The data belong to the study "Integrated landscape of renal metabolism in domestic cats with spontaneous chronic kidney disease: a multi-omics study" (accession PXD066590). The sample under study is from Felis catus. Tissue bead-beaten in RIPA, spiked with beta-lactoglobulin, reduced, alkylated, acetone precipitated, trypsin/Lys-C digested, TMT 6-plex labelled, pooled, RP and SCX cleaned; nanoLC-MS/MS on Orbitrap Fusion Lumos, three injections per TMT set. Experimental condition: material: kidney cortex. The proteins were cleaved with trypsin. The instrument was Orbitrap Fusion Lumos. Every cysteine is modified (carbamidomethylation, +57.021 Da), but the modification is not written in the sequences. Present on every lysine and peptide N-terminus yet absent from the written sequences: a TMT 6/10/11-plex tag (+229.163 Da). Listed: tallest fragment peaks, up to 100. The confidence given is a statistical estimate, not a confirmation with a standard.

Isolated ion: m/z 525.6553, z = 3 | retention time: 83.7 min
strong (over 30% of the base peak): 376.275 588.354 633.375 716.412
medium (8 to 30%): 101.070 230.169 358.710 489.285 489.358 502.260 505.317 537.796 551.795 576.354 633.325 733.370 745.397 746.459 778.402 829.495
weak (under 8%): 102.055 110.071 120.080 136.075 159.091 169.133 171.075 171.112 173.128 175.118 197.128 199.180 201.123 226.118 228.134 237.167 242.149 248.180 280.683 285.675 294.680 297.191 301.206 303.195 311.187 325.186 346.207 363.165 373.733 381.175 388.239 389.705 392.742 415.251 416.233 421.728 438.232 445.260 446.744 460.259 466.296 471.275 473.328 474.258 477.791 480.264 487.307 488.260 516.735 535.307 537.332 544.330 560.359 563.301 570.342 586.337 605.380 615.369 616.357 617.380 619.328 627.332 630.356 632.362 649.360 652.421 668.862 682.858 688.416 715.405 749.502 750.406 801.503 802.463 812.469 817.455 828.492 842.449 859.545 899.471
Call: ASTVQILGAEK
Conf.: 99%
PTMs: only the fixed ones
Formula: C64[13C]8H125N15[15N]2O21
Explained intensity: 58%
Cleavage: one end was not made by the enzyme
Peak assignments:
101.070: immonium Q
102.055: immonium E
171.112: internal LG
173.128: internal TV-CO
201.123: internal TV
228.134: internal VQ
230.169: whole tag
242.149: internal QI
301.206: b1
373.733: y5(2+)
376.275: y1
388.239: b2
471.275: b3-H2O
487.307: y2-H2O
489.285: b3
505.317: y2
560.359: a4
570.342: b4-H2O
576.354: y3
588.354: b4
615.369: y4-H2O
633.375: y4
688.416: a5
716.412: b5
746.459: y5
801.503: a6
812.469: b6-NH3
829.495: b6
859.545: y6